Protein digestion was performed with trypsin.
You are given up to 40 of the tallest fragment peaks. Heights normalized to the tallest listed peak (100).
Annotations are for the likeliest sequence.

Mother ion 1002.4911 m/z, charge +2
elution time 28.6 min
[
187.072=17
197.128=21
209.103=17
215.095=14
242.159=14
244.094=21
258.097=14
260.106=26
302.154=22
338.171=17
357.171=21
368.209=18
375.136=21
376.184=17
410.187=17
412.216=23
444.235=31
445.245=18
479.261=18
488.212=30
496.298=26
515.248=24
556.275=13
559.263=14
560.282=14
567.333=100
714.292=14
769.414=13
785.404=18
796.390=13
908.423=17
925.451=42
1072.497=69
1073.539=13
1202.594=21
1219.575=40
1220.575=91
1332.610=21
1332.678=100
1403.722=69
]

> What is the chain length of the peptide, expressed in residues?
Its length is 18 residues.

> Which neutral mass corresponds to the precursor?
From (m/z − 1.00728) × 2 we get 2002.968 Da.

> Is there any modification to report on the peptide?
No modification to report.

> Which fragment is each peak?
- 496.298: y(4)
- 567.333: y(5)
- 796.390: y(7)
- 925.451: y(8)
- 1072.497: y(9)
- 1219.575: y(10)
- 1332.678: y(11)
- 1403.722: y(12)
- 357.171: b(4)
- 488.212: b(5)
- 785.404: b(8)
- 479.261: y(4)-NH3
- 908.423: y(8)-NH3
- 187.072: int(DA)
- 209.103: int(AH)
- 244.094: int(EN)
- 260.106: int(AGM)
- 302.154: int(GML)

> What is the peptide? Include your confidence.
LDAGMLAIFFENDAHALR (almost certain, 99%)

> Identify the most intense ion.
m/z 1332.678 is y(11): the last 11 residues (IFFENDAHALR), charge 1+.

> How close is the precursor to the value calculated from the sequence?
Calculated m/z 1002.5040 implies an error of -12.9 ppm.

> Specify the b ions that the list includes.
b4, b5 and b8.